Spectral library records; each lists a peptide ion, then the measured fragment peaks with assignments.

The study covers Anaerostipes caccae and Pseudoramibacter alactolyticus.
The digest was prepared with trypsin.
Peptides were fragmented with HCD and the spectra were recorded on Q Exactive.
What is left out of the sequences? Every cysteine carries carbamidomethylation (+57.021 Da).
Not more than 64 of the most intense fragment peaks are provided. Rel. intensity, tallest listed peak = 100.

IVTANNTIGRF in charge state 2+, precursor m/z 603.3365
84.045 5
84.081 24
86.097 100 imm. L/I
87.056 4 imm. N
88.040 5
101.071 6
102.055 7
104.053 6
110.071 15
110.097 4
120.081 7 imm. F
129.102 30
130.086 7
136.076 9
141.102 4
143.118 7
145.097 8 TA-CO internal
147.113 10
155.082 5 TA-H2O internal
155.118 15
173.092 8 TA internal
173.128 4 VT-CO internal
175.119 8
183.113 7 VT-H2O internal
183.149 4
185.165 69 a2
187.107 8
187.144 5 TI-CO internal
199.180 4
200.139 6
201.123 5 VT internal
203.121 9
213.159 29 b2
215.139 4 TI internal
219.116 30
247.110 10
250.117 6
294.148 10
296.195 5 b3-H2O
314.206 6 b3
376.155 6
379.208 10 y3
409.173 5
482.235 5
492.290 5 y4
535.266 4
546.231 7
593.335 9 y5
595.316 4 b6-H2O
659.316 5
707.377 9 y6
765.419 5
776.390 4
804.399 4 y7-NH3
821.429 27 y7
829.417 6
846.434 4
892.462 15 y8
895.451 4
929.369 6
958.451 7
976.471 10 y9-NH3
993.511 64 y9
1092.567 5 y10
Certainty: confident, 99%

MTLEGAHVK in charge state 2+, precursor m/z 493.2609
68.334 6
70.066 58
72.081 36 imm. V
74.061 22 imm. T
78.055 8
84.045 18 imm. E-H2O
84.081 42 imm. K-NH3
86.097 100 imm. L/I
100.076 9
101.071 14 GA-CO internal
104.053 66 imm. M
110.071 24 imm. H
120.081 16
129.066 9 GA internal
129.102 46 y1-H2O
132.430 7
143.118 8
147.113 20 y1
159.076 18
160.079 53
165.102 8
171.114 10
173.129 11
175.119 12
185.165 11
187.143 14 TL-CO internal
197.129 14 TL-H2O internal
201.123 13
205.101 50 a2
215.085 20 b2-H2O
215.139 14 TL internal
233.095 24 b2
237.135 10 HV internal
266.124 8 GAH internal
323.196 8
328.167 8 b3-H2O
340.724 10
355.589 7
379.089 8
383.241 15 y3
391.870 7
442.283 8
484.764 7
508.253 9
511.295 16 y5
607.317 13
629.594 9
640.340 35 y6
738.361 12
745.805 8
753.427 46 y7
772.354 9
854.465 23 y8
Certainty: confident, 99%

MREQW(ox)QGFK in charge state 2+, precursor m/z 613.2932
86.097 70
100.076 12
101.071 17 imm. Q
102.055 21 imm. E
104.053 11 imm. M
120.081 80 imm. F
129.093 7
129.102 92 y1-H2O
130.065 10
130.086 57 y1-NH3
136.076 12
146.060 8
147.113 100 y1
159.091 11 imm. W
173.129 15
175.087 11
177.102 11
183.113 13
186.124 11
189.088 7
197.128 9
199.071 7
201.123 23
217.081 15
218.150 22
271.121 10 b2-NH3
286.176 7
294.181 22 y2
312.154 30
330.165 35
351.201 35 y3
405.210 7
412.253 15
414.269 35
417.189 7 b3
443.253 20
462.234 12 y4-NH3
466.705 9 b7++
497.246 7
545.246 16 b4
567.779 14
576.852 7
577.840 10
581.294 77
599.387 35
604.281 7 prec-H2O++
604.777 13 prec-NH3++
653.399 8
703.321 7
712.462 16
719.327 13 a5
747.320 17 b5
811.375 12
847.380 8 a6
868.398 17
875.373 17 b6
904.391 8
916.389 12
932.400 41 b7
987.469 9
1051.474 20 a8
1052.457 9
1079.454 17 b8
1080.475 8
Certainty: probable, 90%
Not ruled out: M(ox)REQWQGFK (unlikely, 5%)

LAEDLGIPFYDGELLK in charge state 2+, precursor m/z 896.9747
129.102 3 y1-H2O
147.113 2 y1
157.134 5 a2
159.092 4
185.129 10 b2
201.087 2 AE internal
217.133 2 PF-CO internal
229.117 2 DL internal
245.077 3 ED internal
245.129 3 PF internal
260.197 2 y2
284.197 5 LGI internal
286.140 6 DLG internal
300.156 3 GEL internal
312.157 3
314.171 2 b3
316.114 7 AED internal
355.235 2
373.282 2 y3
397.172 4
399.223 5 DLGI internal
401.204 2 a4
408.191 3 PFY internal
415.182 4 EDLG internal
426.213 2
429.198 11 b4
468.209 3
470.262 4
486.220 6
497.261 6
500.272 2
510.254 3
514.289 4
523.220 6 PFYD internal
528.270 3
541.281 2 y9++
554.284 3
559.346 14 y5
571.310 5 a6
581.294 4 b6-H2O
583.345 3
599.303 17 b6
641.352 2
667.365 2
674.371 4 y6
684.392 3 a7
709.285 11 PFYDGE internal
712.385 4 b7
794.373 4
822.367 11
837.435 5 y7
867.534 3
868.525 3
907.459 2
935.452 7
984.508 3 y8
1063.552 4 y9-H2O
1081.557 100 y9
1194.642 6 y10
1209.533 2
1210.549 2
1251.664 21 y11
1364.755 4 y12
1479.786 3 y13
Certainty: confident, 99%